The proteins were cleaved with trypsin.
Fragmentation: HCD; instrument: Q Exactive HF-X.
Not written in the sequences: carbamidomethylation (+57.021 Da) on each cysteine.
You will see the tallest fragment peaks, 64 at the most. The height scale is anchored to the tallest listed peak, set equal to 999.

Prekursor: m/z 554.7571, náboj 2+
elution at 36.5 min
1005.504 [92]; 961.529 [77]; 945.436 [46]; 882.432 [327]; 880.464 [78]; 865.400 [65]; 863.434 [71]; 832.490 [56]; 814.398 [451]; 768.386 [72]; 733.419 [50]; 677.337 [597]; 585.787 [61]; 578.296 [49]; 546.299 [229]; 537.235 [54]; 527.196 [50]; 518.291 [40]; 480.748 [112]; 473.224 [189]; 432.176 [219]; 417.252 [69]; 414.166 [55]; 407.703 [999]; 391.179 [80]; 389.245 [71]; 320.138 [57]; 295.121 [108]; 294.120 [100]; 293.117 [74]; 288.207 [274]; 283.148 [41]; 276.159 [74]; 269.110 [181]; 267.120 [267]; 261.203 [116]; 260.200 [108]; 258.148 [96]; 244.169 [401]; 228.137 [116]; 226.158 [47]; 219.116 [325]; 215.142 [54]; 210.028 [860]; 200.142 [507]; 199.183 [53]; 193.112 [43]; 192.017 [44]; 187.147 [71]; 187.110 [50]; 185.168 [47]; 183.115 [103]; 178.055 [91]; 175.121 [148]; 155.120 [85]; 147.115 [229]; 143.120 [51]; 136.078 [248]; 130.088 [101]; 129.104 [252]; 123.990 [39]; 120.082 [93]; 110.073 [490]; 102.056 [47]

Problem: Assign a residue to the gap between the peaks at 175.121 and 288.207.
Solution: With a residue mass of 113.084, leucine or isoleucine (L/I) matches the gap of 113.086.

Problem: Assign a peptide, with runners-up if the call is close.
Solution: YMHMEELR 99%

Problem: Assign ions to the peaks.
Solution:
immonium E: 102.056
immonium H: 110.073
immonium Y: 136.078
y1: 175.121
a2: 267.120
int MH: 269.110
y2: 288.207
y6^2: 407.703
b3-H2O: 414.166
y3: 417.252
b3: 432.176
y7^2: 473.224
int HMEE: 527.196
y4: 546.299
y5: 677.337
y6: 814.398
y7: 945.436
Probable second peptide in the scan: NINSYELEK (2+, m/z 555.29): y1 147.115, b2 228.137, y2 276.159, y3 389.245, y4 518.291, y6 768.386, y7 882.432